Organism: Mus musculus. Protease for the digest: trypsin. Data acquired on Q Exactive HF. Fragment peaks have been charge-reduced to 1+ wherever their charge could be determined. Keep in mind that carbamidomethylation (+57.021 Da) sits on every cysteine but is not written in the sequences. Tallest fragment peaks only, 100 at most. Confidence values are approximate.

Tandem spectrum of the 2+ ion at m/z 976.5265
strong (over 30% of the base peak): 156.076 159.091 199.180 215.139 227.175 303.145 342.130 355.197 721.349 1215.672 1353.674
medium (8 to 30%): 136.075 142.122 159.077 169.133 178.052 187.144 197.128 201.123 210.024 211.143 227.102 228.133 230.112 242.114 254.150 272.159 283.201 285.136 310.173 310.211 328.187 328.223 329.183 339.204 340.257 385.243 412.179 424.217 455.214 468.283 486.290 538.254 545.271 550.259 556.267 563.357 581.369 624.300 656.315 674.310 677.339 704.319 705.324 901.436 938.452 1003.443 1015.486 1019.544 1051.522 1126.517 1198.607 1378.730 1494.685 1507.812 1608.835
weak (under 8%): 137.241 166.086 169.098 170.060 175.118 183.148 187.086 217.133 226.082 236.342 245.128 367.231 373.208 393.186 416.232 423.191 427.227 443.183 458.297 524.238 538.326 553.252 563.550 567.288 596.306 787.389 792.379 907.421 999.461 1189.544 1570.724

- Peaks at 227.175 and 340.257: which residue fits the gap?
  Here the gap is 113.082, a match for leucine or isoleucine (L/I) with its residue mass of 113.084.

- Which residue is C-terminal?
  Histidine (H).

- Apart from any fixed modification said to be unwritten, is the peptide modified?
  No, none.

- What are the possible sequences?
  LLLTGTPLQNNLEELFH
Match confidence: high

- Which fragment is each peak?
  156.076 = y1; 199.180 = a2; 227.175 = b2; 254.150 = int LTG-H2O; 272.159 = int LTG; 285.136 = y2-H2O; 303.145 = y2; 310.211 = int LLT-H2O; 328.223 = int LLT; 339.204 = int PLQ; 340.257 = b3; 373.208 = int LTGT; 385.243 = int LLTG; 416.232 = y3; 545.271 = y4; 567.288 = int PLQNN; 581.369 = b6-H2O; 674.310 = y5; 677.339 = y11++; 787.389 = y6; 901.436 = y7; 1015.486 = y8; 1126.517 = y9-NH3; 1353.674 = y11